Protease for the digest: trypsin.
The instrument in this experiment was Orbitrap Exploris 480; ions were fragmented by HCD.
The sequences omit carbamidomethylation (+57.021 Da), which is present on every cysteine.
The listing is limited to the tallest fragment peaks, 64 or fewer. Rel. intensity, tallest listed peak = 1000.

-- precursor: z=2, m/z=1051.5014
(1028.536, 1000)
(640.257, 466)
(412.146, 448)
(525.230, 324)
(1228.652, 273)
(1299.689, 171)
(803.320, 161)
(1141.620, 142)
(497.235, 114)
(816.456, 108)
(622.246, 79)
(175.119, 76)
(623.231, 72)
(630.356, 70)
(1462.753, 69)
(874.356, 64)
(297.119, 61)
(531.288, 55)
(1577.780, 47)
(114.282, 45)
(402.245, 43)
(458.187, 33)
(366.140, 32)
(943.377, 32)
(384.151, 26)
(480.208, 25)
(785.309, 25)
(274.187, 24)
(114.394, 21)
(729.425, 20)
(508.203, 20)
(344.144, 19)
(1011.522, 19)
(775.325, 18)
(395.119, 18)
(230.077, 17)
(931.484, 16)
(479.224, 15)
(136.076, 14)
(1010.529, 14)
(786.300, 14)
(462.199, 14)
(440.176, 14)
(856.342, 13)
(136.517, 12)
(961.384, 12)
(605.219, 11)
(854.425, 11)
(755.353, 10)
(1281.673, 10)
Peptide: [-17.0265]-QANDLDYASLPDSVVEQVR
P(correct): 0.99
Modified residues: cyclisation to pyroglutamate on the N-terminus
Monoisotopic mass: 2100.9964 Da
Mass error: -3.9 ppm
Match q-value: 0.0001
Observed mass: 2100.988 Da
Order not shown by the fragments: Q1-N3
Assigned peaks: 136.076 [immonium Y]; 175.119 [y1]; 230.077 [int. ND]; 274.187 [y2]; 297.119 [b3]; 344.144 [int. DLD]; 384.151 [a4]; 395.119 [b4-NH3]; 402.245 [y3]; 412.146 [b4]; 458.187 [int. NDLD]; 497.235 [a5]; 508.203 [b5-NH3]; 525.230 [b5]; 531.288 [y4]; 622.246 [b6-H2O]; 623.231 [b6-NH3]; 630.356 [y5]; 640.257 [b6]; 729.425 [y6]; 775.325 [a7]; 785.309 [b7-H2O]; 786.300 [b7-NH3]; 803.320 [b7]; 816.456 [y7]; 856.342 [b8-H2O]; 874.356 [b8]; 931.484 [y8]; 943.377 [b9-H2O]; 961.384 [b9]; 1010.529 [y9-H2O]; 1028.536 [y9]; 1141.620 [y10]; 1228.652 [y11]; 1281.673 [y12-H2O]; 1299.689 [y12]; 1462.753 [y13]; 1577.780 [y14]